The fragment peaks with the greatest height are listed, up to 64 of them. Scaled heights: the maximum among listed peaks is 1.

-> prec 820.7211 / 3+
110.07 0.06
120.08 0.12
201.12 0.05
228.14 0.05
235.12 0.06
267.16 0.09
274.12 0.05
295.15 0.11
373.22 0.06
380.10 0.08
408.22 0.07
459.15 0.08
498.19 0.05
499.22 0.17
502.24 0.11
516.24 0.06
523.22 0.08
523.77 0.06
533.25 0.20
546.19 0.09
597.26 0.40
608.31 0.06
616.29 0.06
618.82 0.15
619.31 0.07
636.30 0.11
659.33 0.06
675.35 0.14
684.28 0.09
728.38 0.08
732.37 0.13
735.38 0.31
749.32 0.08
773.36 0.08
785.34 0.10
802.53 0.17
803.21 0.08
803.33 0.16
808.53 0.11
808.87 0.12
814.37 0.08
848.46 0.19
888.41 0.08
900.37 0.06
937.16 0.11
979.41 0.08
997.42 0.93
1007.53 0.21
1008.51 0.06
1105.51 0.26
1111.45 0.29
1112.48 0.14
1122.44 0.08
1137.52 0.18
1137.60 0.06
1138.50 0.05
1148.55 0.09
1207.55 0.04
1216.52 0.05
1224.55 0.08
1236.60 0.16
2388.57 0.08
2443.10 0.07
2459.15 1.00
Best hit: GDNHVLVLC(cam)EVLNPDSTPHETN (0.99)
Molecular formula: C103H162N30O38S
Monoisotopic mass: 2459.1387 Da
Mass error: +1.1 ppm
Intensity explained: 45%
Backbone bonds with an ion: 11 of 21
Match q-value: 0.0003
Specificity: one end was not made by the enzyme
Labelled peaks:
110.07 0.06 <immonium H>
120.08 0.12 <?>
201.12 0.05 <?>
228.14 0.05 <?>
235.12 0.06 <int(PH)>
267.16 0.09 <?>
274.12 0.05 <?>
295.15 0.11 <?>
373.22 0.06 <?>
380.10 0.08 <?>
408.22 0.07 <?>
459.15 0.08 <?>
498.19 0.05 <?>
499.22 0.17 <y9^2>
502.24 0.11 <?>
516.24 0.06 <?>
523.22 0.08 <b5>
523.77 0.06 <?>
533.25 0.20 <?>
546.19 0.09 <?>
597.26 0.40 <y5>
608.31 0.06 <?>
616.29 0.06 <?>
618.82 0.15 <b11^2>
619.31 0.07 <?>
636.30 0.11 <?>
659.33 0.06 <?>
675.35 0.14 <b12^2>
684.28 0.09 <?>
728.38 0.08 <?>
732.37 0.13 <b13^2>
735.38 0.31 <b7>
749.32 0.08 <?>
773.36 0.08 <?>
785.34 0.10 <y7>
802.53 0.17 <?>
803.21 0.08 <?>
803.33 0.16 <?>
808.53 0.11 <?>
808.87 0.12 <?>
814.37 0.08 <?>
848.46 0.19 <b8>
888.41 0.08 <?>
900.37 0.06 <y8>
937.16 0.11 <?>
979.41 0.08 <y9-18>
997.42 0.93 <y9>
1007.53 0.21 <?>
1008.51 0.06 <b9>
1105.51 0.26 <b20-17^2>
1111.45 0.29 <y10>
1112.48 0.14 <?>
1122.44 0.08 <?>
1137.52 0.18 <b10>
1137.60 0.06 <?>
1138.50 0.05 <?>
1148.55 0.09 <?>
1207.55 0.04 <?>
1216.52 0.05 <?>
1224.55 0.08 <y11>
1236.60 0.16 <b11>
2388.57 0.08 <?>
2443.10 0.07 <?>
2459.15 1.00 <?>

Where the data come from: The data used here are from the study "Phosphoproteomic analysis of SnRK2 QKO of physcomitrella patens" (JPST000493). Recorded for this sample: organism: Physcomitrella patens. For digestion, trypsin was used. Measured on TripleTOF 5600.